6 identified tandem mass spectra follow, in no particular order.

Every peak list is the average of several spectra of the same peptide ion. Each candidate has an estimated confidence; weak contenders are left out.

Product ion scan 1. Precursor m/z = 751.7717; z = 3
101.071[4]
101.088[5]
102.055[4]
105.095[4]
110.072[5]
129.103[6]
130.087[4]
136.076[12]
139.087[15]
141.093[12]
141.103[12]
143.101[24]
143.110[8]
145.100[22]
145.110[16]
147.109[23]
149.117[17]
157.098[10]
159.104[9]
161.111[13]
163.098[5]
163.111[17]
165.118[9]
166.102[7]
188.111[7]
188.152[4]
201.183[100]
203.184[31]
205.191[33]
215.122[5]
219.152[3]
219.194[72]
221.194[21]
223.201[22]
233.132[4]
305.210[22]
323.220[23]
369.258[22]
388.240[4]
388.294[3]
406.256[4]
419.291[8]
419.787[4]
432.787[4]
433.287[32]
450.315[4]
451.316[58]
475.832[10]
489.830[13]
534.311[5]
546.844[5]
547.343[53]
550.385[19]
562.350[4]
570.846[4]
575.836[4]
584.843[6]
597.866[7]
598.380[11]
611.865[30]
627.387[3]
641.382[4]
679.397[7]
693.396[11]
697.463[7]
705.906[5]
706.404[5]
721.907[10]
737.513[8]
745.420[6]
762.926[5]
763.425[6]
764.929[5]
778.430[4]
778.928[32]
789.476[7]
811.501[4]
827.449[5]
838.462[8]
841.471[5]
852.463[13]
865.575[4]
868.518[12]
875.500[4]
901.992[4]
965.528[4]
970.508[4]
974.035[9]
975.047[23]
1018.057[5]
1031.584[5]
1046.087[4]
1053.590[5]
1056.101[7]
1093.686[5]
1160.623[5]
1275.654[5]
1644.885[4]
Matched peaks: imm(Q) (101.07); imm(E) (102.06); imm(Y) (136.08); whole tag (305.21); b1(2+) (369.26); y4(2+) (406.26); b2(2+) (433.29); y1 (451.32); b3(2+) (489.83); b4(2+) (547.34); y2 (550.39); b5(2+) (611.87); b6(2+) (693.40); y3 (697.46); b7(2+) (721.91); b1 (737.51); b8(2+) (778.93); y4 (811.50); b9(2+) (852.46); b2 (865.58); y5 (868.52); b10(2+) (901.99); y6 (1031.58); b4 (1093.69); y7 (1160.62); y8 (1275.65)
Sequence: [iTRAQ8plex]-K[iTRAQ8plex]QIDEYGNFVK[iTRAQ8plex] (confidence 0.99)

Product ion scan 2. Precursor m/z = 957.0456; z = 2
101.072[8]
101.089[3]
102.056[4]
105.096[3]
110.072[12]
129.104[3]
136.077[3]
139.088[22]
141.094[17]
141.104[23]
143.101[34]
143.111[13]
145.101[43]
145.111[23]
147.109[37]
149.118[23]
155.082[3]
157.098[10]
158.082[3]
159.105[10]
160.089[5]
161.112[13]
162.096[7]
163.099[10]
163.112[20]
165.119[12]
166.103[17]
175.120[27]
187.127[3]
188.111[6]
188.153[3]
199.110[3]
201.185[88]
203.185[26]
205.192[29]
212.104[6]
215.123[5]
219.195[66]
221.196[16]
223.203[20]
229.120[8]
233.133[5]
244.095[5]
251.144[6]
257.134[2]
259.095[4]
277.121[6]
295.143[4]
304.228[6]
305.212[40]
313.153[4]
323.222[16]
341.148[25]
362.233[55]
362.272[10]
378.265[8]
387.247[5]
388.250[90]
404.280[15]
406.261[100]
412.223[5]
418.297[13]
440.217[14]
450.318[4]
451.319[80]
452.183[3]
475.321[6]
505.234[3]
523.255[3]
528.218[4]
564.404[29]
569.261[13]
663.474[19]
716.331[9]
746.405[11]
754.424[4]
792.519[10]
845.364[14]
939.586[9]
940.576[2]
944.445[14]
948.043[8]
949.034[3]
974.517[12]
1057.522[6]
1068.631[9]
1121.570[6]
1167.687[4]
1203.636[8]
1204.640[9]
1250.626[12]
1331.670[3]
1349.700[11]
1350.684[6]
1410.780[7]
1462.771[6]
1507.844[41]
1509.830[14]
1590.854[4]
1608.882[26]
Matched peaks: imm(E) (102.06); PGG internal (212.10); GGE internal (244.10); whole tag (305.21); PGGE internal (341.15); a1 (378.27); b1 (406.26); PGGEV internal (440.22); y1 (451.32); a2 (475.32); EVEF internal (505.23); y2 (564.40); PGGEVE internal (569.26); y3 (663.47); b5 (746.41); y11(2+) (754.42); y4 (792.52); y5 (939.59); y5 M+1 (940.58); parent-H2O(2+) (948.04); b7 (974.52); y6 (1068.63); b8 (1121.57); y7 (1167.69); b9 (1250.63); b10-H2O (1331.67); b10 (1349.70); b10 M+1 (1350.68); y10 (1410.78); b11 (1462.77); y11 (1507.84)
Sequence: [iTRAQ8plex]-TPGGEVEFEVIK[iTRAQ8plex] (confidence 0.99)

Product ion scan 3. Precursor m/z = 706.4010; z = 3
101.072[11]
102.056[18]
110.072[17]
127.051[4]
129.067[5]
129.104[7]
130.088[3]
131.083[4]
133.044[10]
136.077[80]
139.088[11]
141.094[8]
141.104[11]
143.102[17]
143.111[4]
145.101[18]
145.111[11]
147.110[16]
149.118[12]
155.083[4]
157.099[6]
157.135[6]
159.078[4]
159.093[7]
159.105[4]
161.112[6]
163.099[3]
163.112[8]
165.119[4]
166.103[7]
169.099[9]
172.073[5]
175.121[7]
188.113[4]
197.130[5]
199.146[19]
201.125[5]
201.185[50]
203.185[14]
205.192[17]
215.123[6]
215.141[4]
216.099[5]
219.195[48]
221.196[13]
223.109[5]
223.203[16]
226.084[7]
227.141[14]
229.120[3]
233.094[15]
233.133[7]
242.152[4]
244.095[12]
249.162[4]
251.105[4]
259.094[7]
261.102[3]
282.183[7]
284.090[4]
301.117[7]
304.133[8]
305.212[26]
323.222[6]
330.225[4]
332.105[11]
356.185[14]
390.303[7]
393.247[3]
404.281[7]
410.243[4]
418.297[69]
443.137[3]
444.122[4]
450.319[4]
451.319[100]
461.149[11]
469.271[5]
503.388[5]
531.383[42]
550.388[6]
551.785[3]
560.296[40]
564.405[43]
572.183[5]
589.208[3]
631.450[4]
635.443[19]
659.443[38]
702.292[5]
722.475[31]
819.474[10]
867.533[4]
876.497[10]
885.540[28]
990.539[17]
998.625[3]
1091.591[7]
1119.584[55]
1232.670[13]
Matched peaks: imm(Q) (101.07); imm(E) (102.06); SA-CO internal (131.08); imm(C(cam)) (133.04); imm(Y) (136.08); SA internal (159.08); GN internal (172.07); NE-CO internal (216.10); YS-CO internal (223.11); NE-H2O internal (226.08); YS-H2O internal (233.09); LQ internal (242.15); NE internal (244.10); YS internal (251.11); GNE internal (301.12); whole tag (305.21); C[Carbamidomethyl]GN internal (332.11); a1 (390.30); b1 (418.30); y1 (451.32); C[Carbamidomethyl]GNE internal (461.15); a2 (503.39); b2 (531.38); y2 (564.41); a3 (631.45); y3 (635.44); b3 (659.44); y4 (722.48); b4 (819.47); y5-H2O (867.53); b5 (876.50); y5 (885.54); b6 (990.54); y6 (998.63); a7 (1091.59); b7 (1119.58); b8 (1232.67)
Sequence: [iTRAQ8plex]-LLQC[Carbamidomethyl]GNEIYSAIK[iTRAQ8plex] (confidence 0.99)

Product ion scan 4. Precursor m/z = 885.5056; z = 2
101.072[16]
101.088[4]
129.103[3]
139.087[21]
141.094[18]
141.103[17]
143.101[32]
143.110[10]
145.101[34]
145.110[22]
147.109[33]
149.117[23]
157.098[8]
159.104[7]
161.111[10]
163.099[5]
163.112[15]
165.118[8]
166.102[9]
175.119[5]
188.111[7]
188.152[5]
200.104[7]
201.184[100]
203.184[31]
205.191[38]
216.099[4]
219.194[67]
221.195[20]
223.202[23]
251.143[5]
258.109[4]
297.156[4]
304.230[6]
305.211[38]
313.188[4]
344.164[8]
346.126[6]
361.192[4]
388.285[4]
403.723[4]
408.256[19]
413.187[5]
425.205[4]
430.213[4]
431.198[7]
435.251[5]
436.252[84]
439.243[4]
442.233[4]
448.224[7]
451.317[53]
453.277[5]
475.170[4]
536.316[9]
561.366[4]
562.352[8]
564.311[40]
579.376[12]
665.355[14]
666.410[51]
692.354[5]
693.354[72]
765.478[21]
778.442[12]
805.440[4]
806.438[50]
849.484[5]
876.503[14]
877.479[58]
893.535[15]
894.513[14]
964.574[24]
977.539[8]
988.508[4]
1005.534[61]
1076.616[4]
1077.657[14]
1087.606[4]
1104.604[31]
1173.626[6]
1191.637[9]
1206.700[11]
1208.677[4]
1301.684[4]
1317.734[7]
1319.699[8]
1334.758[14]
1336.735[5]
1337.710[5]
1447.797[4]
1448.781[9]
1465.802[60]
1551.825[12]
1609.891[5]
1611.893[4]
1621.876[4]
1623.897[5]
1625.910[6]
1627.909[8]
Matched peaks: imm(Q) (101.07); AQ internal (200.10); SQ internal (216.10); QE internal (258.11); whole tag (305.21); LAQ internal (313.19); a1 (408.26); b1 (436.25); QELA internal (442.23); y1 (451.32); a2 (536.32); y2-H2O (561.37); y2-NH3 (562.35); b2 (564.31); y2 (579.38); a3 (665.36); y3 (666.41); b3 (693.35); y4 (765.48); a4 (778.44); b4 (806.44); a5 (849.48); parent-H2O(2+) (876.50); b5 (877.48); y5 (893.54); y6 (964.57); a6 (977.54); b6-NH3 (988.51); b6 (1005.53); a7 (1076.62); y7 (1077.66); b7 (1104.60); b8-H2O (1173.63); b8 (1191.64); y8 (1206.70); b9-H2O (1301.68); y9-NH3 (1317.73); b9 (1319.70); y9 (1334.76)
Sequence: [iTRAQ8plex]-MQELAQVSQK[iTRAQ8plex] (confidence 0.99)

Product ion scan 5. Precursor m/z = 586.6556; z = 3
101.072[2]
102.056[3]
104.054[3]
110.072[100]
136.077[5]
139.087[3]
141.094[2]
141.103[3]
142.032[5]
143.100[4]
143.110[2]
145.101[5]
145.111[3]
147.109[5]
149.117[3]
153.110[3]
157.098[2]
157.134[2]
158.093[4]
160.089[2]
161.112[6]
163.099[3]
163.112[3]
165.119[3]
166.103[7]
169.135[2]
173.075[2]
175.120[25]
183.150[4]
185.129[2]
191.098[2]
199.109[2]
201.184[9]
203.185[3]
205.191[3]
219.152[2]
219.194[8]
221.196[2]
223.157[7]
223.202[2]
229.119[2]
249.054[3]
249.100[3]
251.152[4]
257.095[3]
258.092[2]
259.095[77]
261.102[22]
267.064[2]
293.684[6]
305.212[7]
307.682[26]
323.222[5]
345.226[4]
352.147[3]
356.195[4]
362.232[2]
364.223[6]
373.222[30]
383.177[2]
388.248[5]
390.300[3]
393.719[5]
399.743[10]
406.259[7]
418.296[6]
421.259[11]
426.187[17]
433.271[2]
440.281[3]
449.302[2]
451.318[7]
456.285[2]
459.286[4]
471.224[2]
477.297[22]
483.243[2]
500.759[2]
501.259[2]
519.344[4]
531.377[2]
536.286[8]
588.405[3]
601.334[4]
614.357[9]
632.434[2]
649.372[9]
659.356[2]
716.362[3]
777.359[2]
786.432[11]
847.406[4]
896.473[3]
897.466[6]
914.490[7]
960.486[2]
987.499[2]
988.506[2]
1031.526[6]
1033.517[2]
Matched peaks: imm(M) (104.05); imm(H) (110.07); IA-CO internal (157.13); y1-NH3 (158.09); y1 (175.12); IA internal (185.13); PT internal (199.11); HI-CO internal (223.16); DI internal (229.12); HI internal (251.15); whole tag (305.21); b3(2+) (307.68); y3-NH3 (356.20); b4(2+) (364.22); y3 (373.22); b5(2+) (399.74); b1 (406.26); a2 (449.30); b6(2+) (456.29); b2-H2O (459.29); y4-NH3 (471.22); b2 (477.30); y5 (601.33); b3 (614.36); y6 (716.36); y7 (847.41); y8 (960.49); y9 (1031.53)
Sequence: [iTRAQ8plex]-TAHIALMDIDPTR (confidence 0.99)

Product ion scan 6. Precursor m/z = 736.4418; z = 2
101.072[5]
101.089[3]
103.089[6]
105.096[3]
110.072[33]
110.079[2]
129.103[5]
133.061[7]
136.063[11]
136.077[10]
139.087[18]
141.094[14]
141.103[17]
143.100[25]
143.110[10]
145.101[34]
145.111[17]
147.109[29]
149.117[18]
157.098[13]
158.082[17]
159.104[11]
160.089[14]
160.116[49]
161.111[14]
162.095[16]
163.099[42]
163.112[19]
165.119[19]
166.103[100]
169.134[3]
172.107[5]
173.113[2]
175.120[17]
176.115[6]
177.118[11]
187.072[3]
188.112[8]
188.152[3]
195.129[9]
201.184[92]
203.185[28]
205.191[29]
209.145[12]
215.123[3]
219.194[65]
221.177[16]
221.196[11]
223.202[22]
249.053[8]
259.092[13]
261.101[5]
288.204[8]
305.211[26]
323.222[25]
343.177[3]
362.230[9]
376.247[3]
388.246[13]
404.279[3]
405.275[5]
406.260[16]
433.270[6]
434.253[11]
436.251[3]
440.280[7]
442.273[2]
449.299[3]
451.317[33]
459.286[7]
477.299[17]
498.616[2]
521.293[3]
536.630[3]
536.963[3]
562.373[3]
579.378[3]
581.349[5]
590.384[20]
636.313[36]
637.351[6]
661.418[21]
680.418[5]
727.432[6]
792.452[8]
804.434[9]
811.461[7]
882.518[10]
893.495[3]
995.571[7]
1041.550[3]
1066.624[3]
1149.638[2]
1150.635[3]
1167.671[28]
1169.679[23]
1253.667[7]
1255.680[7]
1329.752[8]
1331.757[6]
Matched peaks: imm(Q) (101.07); whole tag (305.21); b1 (406.26); a2 (449.30); y1 (451.32); b2-H2O (459.29); b2 (477.30); a3 (562.37); y2 (579.38); b3 (590.38); b4 (661.42); y3 (680.42); parent-H2O(2+) (727.43); b5 (792.45); y4 (811.46); y5 (882.52); b6 (893.50); y6 (995.57); y7 (1066.62)
Sequence: [iTRAQ8plex]-TALAMTQK[iTRAQ8plex] (confidence 0.90)

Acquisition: The sample originates from Escherichia coli. Fragmentation by HCD.